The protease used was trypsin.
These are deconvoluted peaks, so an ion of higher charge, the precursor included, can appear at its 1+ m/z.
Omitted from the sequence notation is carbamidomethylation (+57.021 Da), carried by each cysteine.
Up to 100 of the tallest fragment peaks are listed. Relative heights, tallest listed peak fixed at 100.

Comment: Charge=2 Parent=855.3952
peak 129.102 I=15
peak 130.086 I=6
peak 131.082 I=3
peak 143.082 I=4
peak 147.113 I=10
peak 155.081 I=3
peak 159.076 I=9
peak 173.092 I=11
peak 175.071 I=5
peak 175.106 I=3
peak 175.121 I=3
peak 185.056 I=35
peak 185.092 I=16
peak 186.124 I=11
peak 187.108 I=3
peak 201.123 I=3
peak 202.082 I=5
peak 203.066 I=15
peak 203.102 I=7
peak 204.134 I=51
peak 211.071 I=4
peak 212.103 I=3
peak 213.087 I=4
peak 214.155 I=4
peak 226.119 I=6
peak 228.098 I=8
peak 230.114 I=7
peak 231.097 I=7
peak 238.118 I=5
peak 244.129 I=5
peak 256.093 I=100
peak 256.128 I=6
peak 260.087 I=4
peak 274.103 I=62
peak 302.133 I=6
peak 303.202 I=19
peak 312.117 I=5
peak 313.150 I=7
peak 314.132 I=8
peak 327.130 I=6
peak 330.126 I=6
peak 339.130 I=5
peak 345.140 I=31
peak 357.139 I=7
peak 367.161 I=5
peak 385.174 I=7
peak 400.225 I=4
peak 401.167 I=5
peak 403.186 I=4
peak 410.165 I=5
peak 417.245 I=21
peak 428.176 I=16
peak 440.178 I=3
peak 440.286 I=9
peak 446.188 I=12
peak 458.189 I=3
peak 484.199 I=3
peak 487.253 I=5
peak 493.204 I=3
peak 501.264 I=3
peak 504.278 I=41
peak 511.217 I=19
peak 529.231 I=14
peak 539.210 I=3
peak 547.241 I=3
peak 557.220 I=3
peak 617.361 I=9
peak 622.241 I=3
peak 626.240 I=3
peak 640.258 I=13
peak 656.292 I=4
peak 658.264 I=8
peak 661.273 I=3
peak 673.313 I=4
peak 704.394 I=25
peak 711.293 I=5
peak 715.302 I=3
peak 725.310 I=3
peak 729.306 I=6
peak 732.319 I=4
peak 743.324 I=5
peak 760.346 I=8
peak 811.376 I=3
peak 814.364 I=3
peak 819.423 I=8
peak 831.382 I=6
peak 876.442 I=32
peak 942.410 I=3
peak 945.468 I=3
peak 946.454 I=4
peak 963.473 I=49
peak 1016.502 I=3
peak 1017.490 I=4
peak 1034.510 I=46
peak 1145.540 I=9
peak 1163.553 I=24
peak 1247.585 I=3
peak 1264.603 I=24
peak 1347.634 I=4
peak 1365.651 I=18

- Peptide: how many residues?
  The peptide is 18 residues long.

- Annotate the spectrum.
  y1-H2O 129.102
y1-NH3 130.086
int(SA-CO) 131.082
int(AA) 143.082
y1 147.113
int(AT-H2O) 155.081
int(SA) 159.076
int(AT) 173.092
a2 175.071
int(TT-CO) 175.106
b2-H2O 185.056
int(TT-H2O) 185.092
y2-H2O 186.124
y2-NH3 187.108
int(SL) 201.123
int(SN) 202.082
b2 203.066
int(TT) 203.102
y2 204.134
int(SAA-H2O) 212.103
int(TE-H2O) 213.087
int(AAT-H2O) 226.119
int(SAA) 230.114
int(TE) 231.097
int(AAT) 244.129
b3-H2O 256.093
int(SGD) 260.087
b3 274.103
int(TEA) 302.133
y3 303.202
b4-H2O 327.130
b4 345.140
y4 417.245
b5-H2O 428.176
b5 446.188
y5-NH3 487.253
y5 504.278
b6-H2O 529.231
b6 547.241
y6 617.361
b7-H2O 658.264
y7 704.394
b8-H2O 729.306
y8 819.423
y9 876.442
y10-H2O 945.468
y10-NH3 946.454
y10 963.473
y11-H2O 1016.502
y11-NH3 1017.490
y11 1034.510
y12-H2O 1145.540
y12 1163.553
y13-NH3 1247.585
y13 1264.603
y14-H2O 1347.634
y14 1365.651

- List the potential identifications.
  DSAATTEASGDSLSNVGK
Conf.: 99%

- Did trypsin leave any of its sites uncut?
  No, none.

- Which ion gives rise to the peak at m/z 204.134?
  That's y2 at m/z 204.134, in other words the last 2 residues (GK), charge 1+.

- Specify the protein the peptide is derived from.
  Polymerase delta-interacting protein 2 isoform X1 (LOC118274445, A0A9R0DCM4, Spodoptera frugiperda), residues 90 to 107.

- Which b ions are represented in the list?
  b2, b3, b4, b5 and b6.